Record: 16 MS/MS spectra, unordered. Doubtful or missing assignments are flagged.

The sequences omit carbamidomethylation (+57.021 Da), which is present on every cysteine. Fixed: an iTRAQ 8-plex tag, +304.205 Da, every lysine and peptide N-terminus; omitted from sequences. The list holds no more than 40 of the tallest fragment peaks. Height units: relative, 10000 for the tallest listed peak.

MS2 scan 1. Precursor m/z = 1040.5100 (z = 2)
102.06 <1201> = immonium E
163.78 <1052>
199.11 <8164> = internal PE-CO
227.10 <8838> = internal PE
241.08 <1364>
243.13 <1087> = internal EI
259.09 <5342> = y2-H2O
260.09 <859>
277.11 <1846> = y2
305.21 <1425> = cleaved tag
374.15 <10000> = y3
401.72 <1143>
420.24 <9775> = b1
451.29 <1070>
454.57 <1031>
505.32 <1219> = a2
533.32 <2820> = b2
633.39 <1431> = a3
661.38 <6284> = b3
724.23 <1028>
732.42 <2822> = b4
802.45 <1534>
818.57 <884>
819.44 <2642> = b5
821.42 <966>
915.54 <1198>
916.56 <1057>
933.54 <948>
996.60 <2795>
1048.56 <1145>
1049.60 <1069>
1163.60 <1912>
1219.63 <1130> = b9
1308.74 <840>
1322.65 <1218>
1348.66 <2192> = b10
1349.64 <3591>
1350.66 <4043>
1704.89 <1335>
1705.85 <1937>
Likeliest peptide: DIQASIDDGEIEIPEE as its M+3 isotope 99%
Chemical formula: C81[13C]7H141N20[15N]O36 | Calculated monoisotopic mass: 2076.0053 Da | Residues whose order the peaks leave open: I6-G9, I11-I13

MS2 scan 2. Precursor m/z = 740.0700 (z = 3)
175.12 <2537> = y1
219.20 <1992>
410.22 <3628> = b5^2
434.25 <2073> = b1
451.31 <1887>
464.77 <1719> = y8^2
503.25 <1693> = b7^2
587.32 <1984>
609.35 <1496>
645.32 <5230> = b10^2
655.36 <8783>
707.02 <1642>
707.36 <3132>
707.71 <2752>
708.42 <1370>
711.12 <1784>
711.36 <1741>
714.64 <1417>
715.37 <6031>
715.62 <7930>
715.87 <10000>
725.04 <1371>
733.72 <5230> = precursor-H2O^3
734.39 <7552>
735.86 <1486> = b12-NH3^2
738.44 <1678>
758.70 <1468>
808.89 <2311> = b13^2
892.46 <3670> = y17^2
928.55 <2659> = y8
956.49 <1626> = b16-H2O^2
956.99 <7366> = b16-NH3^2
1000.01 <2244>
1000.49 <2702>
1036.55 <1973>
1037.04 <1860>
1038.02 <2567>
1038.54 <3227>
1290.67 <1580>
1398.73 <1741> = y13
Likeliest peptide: EGGRDGEIGNPTEISILR as its M+1 isotope 60%; else anything else 40%

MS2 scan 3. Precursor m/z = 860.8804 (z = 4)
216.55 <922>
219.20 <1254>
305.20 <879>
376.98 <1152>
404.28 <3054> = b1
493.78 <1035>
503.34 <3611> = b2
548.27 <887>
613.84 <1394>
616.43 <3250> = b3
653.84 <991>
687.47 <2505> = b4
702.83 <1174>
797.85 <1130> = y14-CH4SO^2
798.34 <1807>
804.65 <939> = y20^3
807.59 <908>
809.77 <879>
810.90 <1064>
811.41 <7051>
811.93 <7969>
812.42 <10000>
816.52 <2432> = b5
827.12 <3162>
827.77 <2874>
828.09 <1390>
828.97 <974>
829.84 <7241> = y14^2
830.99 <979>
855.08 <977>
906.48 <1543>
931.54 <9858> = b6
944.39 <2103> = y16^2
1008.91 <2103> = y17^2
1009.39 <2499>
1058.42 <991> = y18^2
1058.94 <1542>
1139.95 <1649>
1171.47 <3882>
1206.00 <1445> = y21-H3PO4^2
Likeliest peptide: VVLAEDPS(+79.97)EVENDPESEDHIDDEM(+15.99)LGR as its M+1 isotope 90%
Chemical formula: C132[13C]7H220N36[15N]O60PS | Calculated monoisotopic mass: 3438.4965 Da | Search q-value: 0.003 | Residues whose order the peaks leave open: S8-E9, N12-D13, P14-R27

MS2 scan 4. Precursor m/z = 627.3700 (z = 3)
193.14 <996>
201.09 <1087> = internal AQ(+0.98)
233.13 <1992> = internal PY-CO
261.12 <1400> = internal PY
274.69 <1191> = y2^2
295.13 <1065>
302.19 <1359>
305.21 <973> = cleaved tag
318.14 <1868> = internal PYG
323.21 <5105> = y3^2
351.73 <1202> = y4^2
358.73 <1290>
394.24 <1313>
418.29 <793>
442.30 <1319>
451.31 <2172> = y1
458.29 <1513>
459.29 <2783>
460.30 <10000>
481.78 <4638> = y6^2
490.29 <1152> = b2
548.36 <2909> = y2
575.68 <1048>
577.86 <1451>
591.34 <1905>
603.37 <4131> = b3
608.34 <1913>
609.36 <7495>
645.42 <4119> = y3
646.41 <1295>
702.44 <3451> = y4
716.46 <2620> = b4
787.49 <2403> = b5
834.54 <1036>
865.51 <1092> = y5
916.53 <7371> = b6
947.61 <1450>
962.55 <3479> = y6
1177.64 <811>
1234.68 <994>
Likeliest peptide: NAIIAQ(+0.98)PYGPPK as its M+2 isotope 90%
Chemical formula: C73[13C]14H140N20[15N]2O23 | Calculated monoisotopic mass: 1877.0872 Da | Residues whose order the peaks leave open: N1-A2

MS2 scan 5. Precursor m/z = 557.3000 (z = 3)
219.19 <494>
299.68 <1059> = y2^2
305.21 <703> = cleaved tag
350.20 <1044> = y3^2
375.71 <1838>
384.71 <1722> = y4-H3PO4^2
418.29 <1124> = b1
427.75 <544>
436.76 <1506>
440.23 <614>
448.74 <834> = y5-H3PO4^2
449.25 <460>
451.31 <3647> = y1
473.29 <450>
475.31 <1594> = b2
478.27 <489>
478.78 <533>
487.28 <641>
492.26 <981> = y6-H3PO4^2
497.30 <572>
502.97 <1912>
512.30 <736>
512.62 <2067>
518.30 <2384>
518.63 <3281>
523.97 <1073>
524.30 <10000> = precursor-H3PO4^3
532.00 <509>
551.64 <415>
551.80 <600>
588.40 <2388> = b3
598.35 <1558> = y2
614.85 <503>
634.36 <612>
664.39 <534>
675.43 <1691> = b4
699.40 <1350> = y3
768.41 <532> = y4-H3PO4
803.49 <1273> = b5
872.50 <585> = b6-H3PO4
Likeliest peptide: LGLSQS(+79.97)TM(+15.99)K as its M+1 isotope 98%
Chemical formula: C54[13C]14H122N17[15N]2O24PS | Calculated monoisotopic mass: 1667.8779 Da | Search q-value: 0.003 | Residues whose order the peaks leave open: none

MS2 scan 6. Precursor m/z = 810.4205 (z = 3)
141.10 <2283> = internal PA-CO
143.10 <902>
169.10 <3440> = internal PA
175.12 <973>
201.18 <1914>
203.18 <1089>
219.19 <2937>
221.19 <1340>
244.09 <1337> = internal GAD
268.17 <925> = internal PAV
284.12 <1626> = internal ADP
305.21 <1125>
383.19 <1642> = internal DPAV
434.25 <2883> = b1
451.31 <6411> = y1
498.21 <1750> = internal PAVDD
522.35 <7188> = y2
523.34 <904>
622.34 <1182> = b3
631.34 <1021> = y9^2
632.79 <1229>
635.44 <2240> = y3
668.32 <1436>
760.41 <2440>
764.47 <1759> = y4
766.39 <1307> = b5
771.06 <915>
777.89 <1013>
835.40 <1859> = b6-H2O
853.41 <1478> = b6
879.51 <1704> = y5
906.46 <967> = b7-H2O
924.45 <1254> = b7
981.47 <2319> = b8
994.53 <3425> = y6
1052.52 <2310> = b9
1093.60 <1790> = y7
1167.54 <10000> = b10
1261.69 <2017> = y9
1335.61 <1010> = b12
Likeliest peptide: ETSGSSAGADPAVDDELAK as its M+1 isotope 99%
Chemical formula: C87[13C]14H166N26[15N]2O40 | Calculated monoisotopic mass: 2427.2227 Da | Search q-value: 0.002 | Residues whose order the peaks leave open: T2-S3, G4-S5, P11-A12

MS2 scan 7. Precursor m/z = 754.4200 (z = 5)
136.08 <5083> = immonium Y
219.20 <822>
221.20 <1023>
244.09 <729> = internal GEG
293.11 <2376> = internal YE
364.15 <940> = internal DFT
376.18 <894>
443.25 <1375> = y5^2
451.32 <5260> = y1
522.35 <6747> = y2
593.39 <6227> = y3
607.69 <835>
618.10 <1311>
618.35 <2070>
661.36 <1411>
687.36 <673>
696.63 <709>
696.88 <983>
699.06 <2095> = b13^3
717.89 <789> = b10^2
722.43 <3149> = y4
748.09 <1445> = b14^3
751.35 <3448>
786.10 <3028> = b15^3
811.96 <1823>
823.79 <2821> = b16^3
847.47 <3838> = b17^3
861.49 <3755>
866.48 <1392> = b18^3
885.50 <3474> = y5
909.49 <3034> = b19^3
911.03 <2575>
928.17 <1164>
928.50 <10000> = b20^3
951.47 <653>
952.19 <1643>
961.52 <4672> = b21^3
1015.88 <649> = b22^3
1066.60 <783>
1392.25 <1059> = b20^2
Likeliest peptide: NRDFTPTANIDKLFNIAGEGVYEAAK as its M+1 isotope 95%
Chemical formula: C148[13C]21H268N43[15N]3O50 | Calculated monoisotopic mass: 3766.0458 Da | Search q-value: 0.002 | Residues whose order the peaks leave open: N1-I10, D11-L13

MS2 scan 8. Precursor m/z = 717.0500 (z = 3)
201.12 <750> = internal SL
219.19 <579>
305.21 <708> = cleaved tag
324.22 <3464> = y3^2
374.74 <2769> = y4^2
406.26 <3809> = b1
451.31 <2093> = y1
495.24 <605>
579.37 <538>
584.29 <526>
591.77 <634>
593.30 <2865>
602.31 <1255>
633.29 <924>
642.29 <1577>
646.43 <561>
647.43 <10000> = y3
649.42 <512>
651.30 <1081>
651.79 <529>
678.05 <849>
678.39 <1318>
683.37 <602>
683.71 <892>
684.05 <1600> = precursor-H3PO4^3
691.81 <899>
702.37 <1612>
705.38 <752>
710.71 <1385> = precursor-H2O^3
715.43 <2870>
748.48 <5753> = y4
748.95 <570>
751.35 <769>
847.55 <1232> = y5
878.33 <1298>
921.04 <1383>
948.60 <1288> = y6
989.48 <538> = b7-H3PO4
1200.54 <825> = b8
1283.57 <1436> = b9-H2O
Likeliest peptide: TPS(+79.97)NESSLTVTPVK as its M+1 isotope 40%; else TPSNES(+79.97)SLTVTPVK as its M+1 isotope 35%; else TPSNESS(+79.97)LTVTPVK as its M+1 isotope 15%; else T(+79.97)PSNESSLTVTPVK as its M+1 isotope 5%
Too few site-determining ions to place the modification firmly.

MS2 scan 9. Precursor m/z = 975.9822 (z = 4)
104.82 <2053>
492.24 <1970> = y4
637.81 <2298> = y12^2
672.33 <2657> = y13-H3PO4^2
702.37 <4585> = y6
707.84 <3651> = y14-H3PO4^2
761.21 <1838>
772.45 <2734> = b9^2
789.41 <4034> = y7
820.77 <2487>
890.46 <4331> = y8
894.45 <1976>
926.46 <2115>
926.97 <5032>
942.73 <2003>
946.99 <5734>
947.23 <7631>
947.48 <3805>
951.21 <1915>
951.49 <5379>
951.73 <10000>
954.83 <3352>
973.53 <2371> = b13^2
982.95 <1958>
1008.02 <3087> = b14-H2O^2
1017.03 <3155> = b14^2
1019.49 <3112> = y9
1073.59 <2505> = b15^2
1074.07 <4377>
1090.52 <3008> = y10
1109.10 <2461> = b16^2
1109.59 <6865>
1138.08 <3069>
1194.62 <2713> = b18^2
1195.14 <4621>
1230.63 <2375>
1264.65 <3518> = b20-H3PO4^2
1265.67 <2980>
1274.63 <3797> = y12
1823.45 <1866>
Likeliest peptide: SAYVVSKEADETGSLAGNAS(+79.97)PSAETSPITSER as its M+1 isotope 80%; else SAYVVSKEADETGSLAGN(+0.98)AS(+79.97)PSAETSPITSER 10%
Either deamidation, or the instrument picked a heavier isotope.

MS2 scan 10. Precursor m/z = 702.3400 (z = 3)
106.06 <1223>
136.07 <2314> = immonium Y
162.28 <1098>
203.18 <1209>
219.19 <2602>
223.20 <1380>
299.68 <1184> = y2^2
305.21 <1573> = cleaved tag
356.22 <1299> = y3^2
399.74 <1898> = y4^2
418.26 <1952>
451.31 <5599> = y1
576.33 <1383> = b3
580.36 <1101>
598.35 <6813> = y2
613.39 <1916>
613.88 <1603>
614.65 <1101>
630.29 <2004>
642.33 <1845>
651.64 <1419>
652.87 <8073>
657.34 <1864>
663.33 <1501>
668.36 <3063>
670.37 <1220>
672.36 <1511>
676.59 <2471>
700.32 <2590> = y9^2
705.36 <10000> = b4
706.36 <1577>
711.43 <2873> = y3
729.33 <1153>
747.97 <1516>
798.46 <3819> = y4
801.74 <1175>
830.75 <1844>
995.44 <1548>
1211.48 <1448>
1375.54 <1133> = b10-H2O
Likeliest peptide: GDVEPSS(+79.97)SYSLM(+15.99)K as its M+1 isotope 30%; else GDVEPS(+79.97)SSYSLM(+15.99)K as its M+1 isotope 20%; else GDVEPSSS(+79.97)YSLM(+15.99)K as its M+1 isotope 15%; else GDVEPSSSY(+79.97)SLM(+15.99)K as its M+1 isotope 10%; else anything else 25%
Too few site-determining ions to place the modification firmly.

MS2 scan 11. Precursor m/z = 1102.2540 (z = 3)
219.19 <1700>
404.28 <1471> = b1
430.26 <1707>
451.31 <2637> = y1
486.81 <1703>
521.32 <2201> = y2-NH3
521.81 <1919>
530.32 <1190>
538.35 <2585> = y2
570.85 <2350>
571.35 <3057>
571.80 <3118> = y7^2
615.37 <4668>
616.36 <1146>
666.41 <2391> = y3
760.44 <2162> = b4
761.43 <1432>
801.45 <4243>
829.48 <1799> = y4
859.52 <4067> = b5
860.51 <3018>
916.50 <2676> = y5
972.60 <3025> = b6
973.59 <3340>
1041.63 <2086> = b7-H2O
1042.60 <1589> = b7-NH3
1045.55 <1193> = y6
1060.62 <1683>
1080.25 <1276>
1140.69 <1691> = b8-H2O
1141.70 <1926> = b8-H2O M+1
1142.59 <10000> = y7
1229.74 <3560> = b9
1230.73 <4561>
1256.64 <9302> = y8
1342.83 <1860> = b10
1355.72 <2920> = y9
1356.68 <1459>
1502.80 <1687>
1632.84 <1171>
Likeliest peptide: VEQVVLSVALSN(+0.98)GAEFVNPESYQSK as its M+1 isotope 85%; else anything else 15%
Chemical formula: C133[13C]14H235N35[15N]2O48 | Calculated monoisotopic mass: 3302.7496 Da | Residues whose order the peaks leave open: E2-V4, S7-A9, S11-F16

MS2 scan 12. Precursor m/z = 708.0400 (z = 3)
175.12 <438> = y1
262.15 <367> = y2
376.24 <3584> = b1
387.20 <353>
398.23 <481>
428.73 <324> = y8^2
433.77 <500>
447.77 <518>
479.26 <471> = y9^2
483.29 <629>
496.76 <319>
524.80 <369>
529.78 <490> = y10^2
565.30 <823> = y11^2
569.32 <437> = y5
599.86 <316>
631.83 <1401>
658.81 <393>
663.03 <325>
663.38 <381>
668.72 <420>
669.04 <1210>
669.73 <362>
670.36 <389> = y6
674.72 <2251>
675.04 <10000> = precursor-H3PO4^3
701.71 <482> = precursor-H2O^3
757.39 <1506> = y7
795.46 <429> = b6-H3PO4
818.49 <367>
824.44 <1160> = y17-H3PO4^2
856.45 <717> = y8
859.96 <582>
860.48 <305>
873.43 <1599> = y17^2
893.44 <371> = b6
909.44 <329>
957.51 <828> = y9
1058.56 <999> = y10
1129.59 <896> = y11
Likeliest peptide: APPS(+79.97)VGVATTVSTHAVSR as its M+1 isotope 99%
Chemical formula: C81[13C]7H150N26[15N]O31P | Calculated monoisotopic mass: 2120.0934 Da | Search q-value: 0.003 | Residues whose order the peaks leave open: P2-G6, H14-V16

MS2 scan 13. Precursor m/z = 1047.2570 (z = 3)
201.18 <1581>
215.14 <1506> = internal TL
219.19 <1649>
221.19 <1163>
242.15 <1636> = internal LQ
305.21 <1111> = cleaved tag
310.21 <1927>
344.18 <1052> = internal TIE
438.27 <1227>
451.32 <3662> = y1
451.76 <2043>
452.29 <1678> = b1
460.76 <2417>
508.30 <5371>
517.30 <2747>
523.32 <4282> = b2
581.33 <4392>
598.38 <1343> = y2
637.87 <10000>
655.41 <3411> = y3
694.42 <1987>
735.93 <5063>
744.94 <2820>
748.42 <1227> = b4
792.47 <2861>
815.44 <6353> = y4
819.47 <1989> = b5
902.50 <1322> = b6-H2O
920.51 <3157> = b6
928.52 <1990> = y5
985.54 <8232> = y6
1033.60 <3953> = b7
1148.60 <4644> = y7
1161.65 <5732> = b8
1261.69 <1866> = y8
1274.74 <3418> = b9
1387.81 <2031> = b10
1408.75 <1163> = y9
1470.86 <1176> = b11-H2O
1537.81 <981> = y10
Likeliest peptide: FAPQATLQLLTIEFLYGICGFK as its M+1 isotope 99%
Chemical formula: C135[13C]14H232N32[15N]2O37S | Calculated monoisotopic mass: 3137.7449 Da | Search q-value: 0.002 | Residues whose order the peaks leave open: P3-Q4, T11-I12

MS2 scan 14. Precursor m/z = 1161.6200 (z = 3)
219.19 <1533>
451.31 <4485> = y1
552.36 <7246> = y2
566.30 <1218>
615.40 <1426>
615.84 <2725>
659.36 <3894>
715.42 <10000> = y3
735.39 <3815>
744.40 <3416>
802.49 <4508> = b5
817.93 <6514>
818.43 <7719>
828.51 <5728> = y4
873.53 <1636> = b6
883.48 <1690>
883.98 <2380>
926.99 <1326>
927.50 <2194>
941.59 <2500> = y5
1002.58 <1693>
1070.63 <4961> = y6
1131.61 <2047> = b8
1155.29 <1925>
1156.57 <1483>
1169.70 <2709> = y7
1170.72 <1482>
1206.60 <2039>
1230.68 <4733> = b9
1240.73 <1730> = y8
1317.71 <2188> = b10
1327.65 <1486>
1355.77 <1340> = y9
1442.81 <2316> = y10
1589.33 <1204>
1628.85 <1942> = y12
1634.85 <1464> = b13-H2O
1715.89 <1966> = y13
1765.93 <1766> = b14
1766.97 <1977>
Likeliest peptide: Q(+0.98)ALAIAEEVSSTFLSGESDAVELLYTK as its M+2 isotope 90%
Chemical formula: C141[13C]14H250N34[15N]2O53 | Calculated monoisotopic mass: 3479.8384 Da | Residues whose order the peaks leave open: Q1-I5, S11-L14, G16-E17

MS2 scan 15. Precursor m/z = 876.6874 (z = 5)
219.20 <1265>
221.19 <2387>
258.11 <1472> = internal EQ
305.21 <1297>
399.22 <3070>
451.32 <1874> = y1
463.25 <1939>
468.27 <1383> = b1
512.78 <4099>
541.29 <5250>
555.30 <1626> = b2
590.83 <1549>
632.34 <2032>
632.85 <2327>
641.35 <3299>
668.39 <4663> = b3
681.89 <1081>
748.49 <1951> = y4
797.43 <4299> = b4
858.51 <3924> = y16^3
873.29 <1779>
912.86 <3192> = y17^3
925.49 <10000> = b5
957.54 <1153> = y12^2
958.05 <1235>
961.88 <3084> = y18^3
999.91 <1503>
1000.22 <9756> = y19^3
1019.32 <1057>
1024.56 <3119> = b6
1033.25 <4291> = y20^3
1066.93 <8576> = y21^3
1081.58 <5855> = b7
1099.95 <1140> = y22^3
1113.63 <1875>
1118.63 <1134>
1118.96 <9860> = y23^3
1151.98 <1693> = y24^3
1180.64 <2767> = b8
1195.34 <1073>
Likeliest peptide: YSIEQVGVTVDFYGGKLNGQTFKDAPTVK as its M+1 isotope 50%; else YSIEQVGVTVDFYGGKLN(+0.98)GQTFKDAPTVK 45%
Either deamidation, or the instrument picked a heavier isotope.

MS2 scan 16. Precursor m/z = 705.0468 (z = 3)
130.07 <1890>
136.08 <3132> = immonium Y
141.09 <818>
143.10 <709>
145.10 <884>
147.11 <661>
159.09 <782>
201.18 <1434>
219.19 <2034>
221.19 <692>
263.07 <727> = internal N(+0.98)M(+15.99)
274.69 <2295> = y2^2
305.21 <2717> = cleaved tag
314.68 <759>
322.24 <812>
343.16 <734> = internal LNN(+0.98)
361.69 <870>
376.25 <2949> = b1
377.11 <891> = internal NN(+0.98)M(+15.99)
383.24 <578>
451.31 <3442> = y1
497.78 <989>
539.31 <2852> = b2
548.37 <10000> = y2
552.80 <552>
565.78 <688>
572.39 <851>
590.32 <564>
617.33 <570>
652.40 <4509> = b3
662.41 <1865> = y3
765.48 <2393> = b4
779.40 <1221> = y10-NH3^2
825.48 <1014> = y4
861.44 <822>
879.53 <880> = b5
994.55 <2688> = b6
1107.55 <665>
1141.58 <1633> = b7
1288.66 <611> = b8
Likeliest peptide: AYLLNN(+0.98)M(+15.99)FYNPK 95%; else AYLLN(+0.98)NM(+15.99)FYNPK 5%
Too few site-determining ions to place the modification firmly.
Chemical formula: C84[13C]14H149N21[15N]2O26S | Calculated monoisotopic mass: 2112.1175 Da | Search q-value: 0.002 | Residues whose order the peaks leave open: none

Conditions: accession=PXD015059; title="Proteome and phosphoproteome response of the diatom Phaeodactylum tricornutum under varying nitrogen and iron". organism=Phaeodactylum tricornutum. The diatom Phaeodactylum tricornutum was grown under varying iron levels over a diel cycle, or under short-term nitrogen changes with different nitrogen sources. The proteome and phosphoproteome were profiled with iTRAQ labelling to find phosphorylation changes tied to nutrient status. Proteolysis: trypsin. The instrument was LTQ Orbitrap Velos.